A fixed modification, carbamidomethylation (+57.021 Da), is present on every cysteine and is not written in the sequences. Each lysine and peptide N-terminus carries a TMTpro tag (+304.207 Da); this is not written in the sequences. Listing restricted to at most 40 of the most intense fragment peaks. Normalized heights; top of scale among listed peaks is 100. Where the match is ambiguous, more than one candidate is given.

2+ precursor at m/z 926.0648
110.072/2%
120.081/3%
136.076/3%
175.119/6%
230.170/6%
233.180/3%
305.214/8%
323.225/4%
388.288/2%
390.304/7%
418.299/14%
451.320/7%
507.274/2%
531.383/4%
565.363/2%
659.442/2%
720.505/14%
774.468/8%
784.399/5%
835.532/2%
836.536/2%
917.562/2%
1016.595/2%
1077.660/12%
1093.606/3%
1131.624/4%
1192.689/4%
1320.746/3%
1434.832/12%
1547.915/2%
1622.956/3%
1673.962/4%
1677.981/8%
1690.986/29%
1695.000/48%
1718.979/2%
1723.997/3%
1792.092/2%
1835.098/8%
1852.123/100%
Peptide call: ILQDLEDKIR [99%]
Elemental formula: C70[13C]14H145N17[15N]4O24
Theoretical neutral mass: 1850.1122 Da
Share of listed intensity explained: 26%
Bonds covered: 7 of 9
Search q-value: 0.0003
Protein: Pleckstrin homology domain-containing family A member 7 isoform X1 (PLEKHA7, A0A9F5N3U3)
Measured neutral mass: 1850.115 Da
Peak identities:
- y3, 720.505
- b1, 418.299
- y6, 1077.660
- whole tag, 305.214
- b4, 774.468
- a1, 390.304
- y1, 175.119
- b2, 531.383
- b7, 1131.624
- y7, 1192.689
- y8, 1320.746
- y4 iso1, 836.536
- y4, 835.532
- b3, 659.442
- b6, 1016.595

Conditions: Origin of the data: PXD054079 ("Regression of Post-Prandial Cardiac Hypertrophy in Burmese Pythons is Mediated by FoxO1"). Species of origin: Python bivittatus. Protease: trypsin. Instrument used: Q Exactive HF-X. Where isotope peaks gave a fragment's charge, it was converted to its singly charged m/z.